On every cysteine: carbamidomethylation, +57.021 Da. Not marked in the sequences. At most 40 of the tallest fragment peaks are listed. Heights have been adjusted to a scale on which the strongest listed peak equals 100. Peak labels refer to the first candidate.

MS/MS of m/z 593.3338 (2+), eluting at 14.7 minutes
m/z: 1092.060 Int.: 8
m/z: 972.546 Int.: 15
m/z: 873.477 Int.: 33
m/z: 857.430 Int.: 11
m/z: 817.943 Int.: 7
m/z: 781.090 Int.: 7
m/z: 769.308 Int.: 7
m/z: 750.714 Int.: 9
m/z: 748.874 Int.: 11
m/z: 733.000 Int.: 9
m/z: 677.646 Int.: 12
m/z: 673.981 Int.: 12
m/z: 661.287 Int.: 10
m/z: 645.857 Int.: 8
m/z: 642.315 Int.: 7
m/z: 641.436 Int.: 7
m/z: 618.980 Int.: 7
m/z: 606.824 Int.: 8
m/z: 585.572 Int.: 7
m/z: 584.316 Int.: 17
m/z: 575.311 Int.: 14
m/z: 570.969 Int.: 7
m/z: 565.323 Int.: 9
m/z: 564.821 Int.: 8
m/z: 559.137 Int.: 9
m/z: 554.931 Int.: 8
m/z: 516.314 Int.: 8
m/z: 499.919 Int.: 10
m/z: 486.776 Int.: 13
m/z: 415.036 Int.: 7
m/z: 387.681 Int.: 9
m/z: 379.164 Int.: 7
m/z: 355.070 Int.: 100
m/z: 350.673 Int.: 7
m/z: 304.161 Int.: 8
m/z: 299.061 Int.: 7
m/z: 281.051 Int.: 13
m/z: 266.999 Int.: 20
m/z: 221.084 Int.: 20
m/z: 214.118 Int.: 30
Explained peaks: 304.161 = y2, 516.314 = y4, 873.477 = y6, 972.546 = y7, 486.776 = y7^2, 214.118 = b2
Candidates:
#1 VNVDK[+114.0429]VLER: 0.99
Calculated monoisotopic mass: 1184.6513 Da | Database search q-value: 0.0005 | Precursor neutral mass: 1184.653 Da | Residues whose order the peaks leave open: V1-N2, D4-K5, V6-L7, E8-R9

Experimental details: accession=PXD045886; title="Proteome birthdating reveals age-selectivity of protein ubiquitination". The biological source of the sample is Homo sapiens. Sample conditions: treatment: vehicle (DMSO). Peptides were produced with trypsin as the protease. The peptide ions were fragmented by HCD; the mass spectrometer was Orbitrap Fusion Lumos.